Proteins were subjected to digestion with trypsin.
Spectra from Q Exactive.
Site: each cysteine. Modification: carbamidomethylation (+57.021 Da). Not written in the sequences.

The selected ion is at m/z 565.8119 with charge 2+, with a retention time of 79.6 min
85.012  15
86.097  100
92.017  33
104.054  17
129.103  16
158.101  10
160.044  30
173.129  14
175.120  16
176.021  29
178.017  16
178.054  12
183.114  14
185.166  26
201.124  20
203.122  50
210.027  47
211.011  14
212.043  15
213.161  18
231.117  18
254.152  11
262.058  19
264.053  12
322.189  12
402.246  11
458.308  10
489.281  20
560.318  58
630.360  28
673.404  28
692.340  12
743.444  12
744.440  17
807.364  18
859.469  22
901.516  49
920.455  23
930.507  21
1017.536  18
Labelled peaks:
  175.120 y1 +R
  402.246 y4 +GLG
  489.281 y5 +S
  560.318 y6 +A
  673.404 y7 +I
  744.440 y8 +A
  859.469 y9 +D
  930.507 y10 +A
  1017.536 y11 +S
  201.124 b2 +LS
  183.114 b2-H2O
  254.152 b3-H2O
  173.129 a2
  86.097 Imm-L/I
Peptide call: LSADAIASGLGR (prob. 0.99)
PTMs: none
Mass error: +0.1 ppm
Bond coverage: 9 of 11
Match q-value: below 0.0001
Neutral mass: 1129.609 Da
Order taken from the database: G9-G11
Looks chimeric with: MVSAIGDVALR [z=2] - b2 231.117, y4 458.308, y6 630.360, y7 743.444, y9 901.516